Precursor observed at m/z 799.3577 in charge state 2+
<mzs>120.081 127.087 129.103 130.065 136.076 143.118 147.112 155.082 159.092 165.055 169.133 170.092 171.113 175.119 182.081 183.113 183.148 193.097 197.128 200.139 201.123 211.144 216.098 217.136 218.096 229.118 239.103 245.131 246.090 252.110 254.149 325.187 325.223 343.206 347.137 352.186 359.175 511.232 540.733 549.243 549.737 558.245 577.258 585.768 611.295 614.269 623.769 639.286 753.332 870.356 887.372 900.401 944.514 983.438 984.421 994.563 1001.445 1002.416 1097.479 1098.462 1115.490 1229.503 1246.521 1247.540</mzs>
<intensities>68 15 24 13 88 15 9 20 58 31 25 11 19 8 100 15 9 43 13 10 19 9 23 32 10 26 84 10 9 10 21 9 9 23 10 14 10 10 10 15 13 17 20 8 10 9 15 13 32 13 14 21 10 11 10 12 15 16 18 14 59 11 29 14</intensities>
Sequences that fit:
* LDWSHNFTNMLGY (0.99)
Elemental formula: C73H100N18O21S
Explained intensity: 67%
Bonds covered: 9 of 12
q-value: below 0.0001
Precursor neutral mass: 1596.701 Da
Cleavage: one end was not made by the enzyme
Fragment matches: 120.081 [immonium F]; 136.076 [immonium Y]; 143.118 [internal LG-CO]; 159.092 [immonium W]; 171.113 [internal LG]; 182.081 [y1]; 201.123 [a2]; 216.098 [internal TN]; 217.136 [internal ML-CO]; 218.096 [internal NM-CO]; 229.118 [b2]; 239.103 [y2]; 245.131 [internal ML]; 246.090 [internal NM]; 252.110 [internal HN]; 347.137 [internal TNM]; 352.186 [y3]; 359.175 [internal NML]; 549.243 [b9-H2O(2+)]; 549.737 [b9-NH3(2+)]; 558.245 [b9(2+)]; 611.295 [a5]; 623.769 [b10(2+)]; 639.286 [b5]; 753.332 [b6]; 900.401 [b7]; 983.438 [b8-H2O]; 984.421 [b8-NH3]; 1001.445 [b8]; 1097.479 [b9-H2O]; 1098.462 [b9-NH3]; 1115.490 [b9]; 1229.503 [b10-NH3]; 1246.521 [b10]

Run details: Origin (species): Mus musculus. The sample: material: kidney mitochondrial membranes; genotype: wild type; health: healthy; time: age 4-5 weeks. Enzymatic digestion was performed using trypsin. Peptides were fragmented with HCD and the spectra were recorded on Q Exactive HF.